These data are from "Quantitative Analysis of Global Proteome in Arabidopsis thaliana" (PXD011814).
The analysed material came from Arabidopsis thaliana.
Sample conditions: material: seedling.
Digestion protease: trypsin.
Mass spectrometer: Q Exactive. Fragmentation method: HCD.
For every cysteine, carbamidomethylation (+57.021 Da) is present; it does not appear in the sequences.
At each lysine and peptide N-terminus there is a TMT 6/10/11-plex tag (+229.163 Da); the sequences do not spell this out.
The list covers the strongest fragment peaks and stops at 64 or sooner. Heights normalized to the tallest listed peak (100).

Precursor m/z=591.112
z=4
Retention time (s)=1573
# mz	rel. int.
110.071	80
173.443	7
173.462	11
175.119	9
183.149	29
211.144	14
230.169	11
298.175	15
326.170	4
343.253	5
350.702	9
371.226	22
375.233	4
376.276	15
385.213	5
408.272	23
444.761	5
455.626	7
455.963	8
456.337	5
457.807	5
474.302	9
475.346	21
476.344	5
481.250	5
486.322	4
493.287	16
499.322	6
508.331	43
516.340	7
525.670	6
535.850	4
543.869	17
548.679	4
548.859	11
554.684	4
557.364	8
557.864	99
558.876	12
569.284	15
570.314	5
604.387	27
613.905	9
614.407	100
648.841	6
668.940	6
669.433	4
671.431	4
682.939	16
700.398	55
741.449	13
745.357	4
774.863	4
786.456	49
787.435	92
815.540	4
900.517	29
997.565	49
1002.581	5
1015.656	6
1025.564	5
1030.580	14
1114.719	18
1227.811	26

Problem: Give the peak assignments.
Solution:
ion	m/z
y1	175.119
y3	375.233
y4	474.302
y6	700.398
y6 2+	350.702
y7	787.435
y8	900.517
y9	997.565
b3	815.540
b3 2+	408.272
b4 2+	457.807
b5	1015.656
b5 2+	508.331
b6	1114.719
b6 2+	557.864
b7	1227.811
b7 2+	614.407
b8 2+	682.939
b8 3+	455.626
b10 3+	525.670
b11 3+	554.684
y7-H2O 2+	385.213
b5-H2O 2+	499.322
b6-H2O 2+	548.859
int PL-CO	183.149
int PL	211.144
int PLS	298.175
int PEV	326.170
H immonium	110.071
tag ion	230.169
b8 3+ iso1	455.963

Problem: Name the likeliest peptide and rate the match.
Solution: KLDVTVLHPLSPEVISR
Certainty: 0.99
Lower-ranked matches: none
Probable second peptide in the scan: LLSQDPFHEVK (3+, m/z 591.01): y1 376.276, b2 456.337, y2 475.346, y3 604.387, b4 671.431, y4 741.449, b5 786.456, b7 1030.580